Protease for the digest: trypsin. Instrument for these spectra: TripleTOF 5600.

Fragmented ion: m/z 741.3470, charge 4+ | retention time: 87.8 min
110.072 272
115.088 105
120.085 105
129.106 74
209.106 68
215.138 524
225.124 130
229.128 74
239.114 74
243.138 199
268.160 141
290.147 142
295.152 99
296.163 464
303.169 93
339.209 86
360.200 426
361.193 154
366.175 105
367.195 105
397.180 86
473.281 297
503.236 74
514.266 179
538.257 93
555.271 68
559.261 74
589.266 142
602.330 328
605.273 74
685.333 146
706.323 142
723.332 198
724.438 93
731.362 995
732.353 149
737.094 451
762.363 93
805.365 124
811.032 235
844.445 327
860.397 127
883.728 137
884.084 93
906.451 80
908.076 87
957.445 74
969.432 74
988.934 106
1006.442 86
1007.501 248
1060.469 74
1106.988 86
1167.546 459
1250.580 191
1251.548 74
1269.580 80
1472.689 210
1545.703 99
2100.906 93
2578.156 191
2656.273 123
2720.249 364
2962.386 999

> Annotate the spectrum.
110.072 = imm. H | 215.138 = a2 | 225.124 = b2-H2O | 229.128 = y2-NH3 | 239.114 = TH internal | 243.138 = b2 | 296.163 = b3-H2O | 360.200 = y4 | 367.195 = b4-H2O | 473.281 = y5 | 503.236 = FFAH internal | 514.266 = b5-H2O | 602.330 = y6 | 731.362 = y7 | 737.094 = precursor-NH3++++ | 805.365 = y14++ | 811.032 = y21+++ | 844.445 = y8 | 883.728 = y23+++ | 969.432 = b17-H2O++ | 988.934 = y17++ | 1007.501 = y9 | 1106.988 = y19++ | 1167.546 = y10 | 1250.580 = y11-CH4SO | 1545.703 = y14-CH4SO | 2100.906 = b18-H2O | 2578.156 = y22 | 2720.249 = y24

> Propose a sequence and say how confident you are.
EIAAFFAHVTHETGHM[Oxidation]C[Carbamidomethyl]YIEEIGGAR
Conf.: confident, 99%
Alternative assignments: none

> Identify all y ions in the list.
y4, y5, y6, y7, y8, y9, y10, y14, y17, y19, y21, y22, y23 and y24.

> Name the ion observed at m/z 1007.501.
m/z 1007.501 is due to y9, that is, the last 9 residues (YIEEIGGAR), charge 1+.

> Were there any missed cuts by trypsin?
It has none.

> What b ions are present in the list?
b2.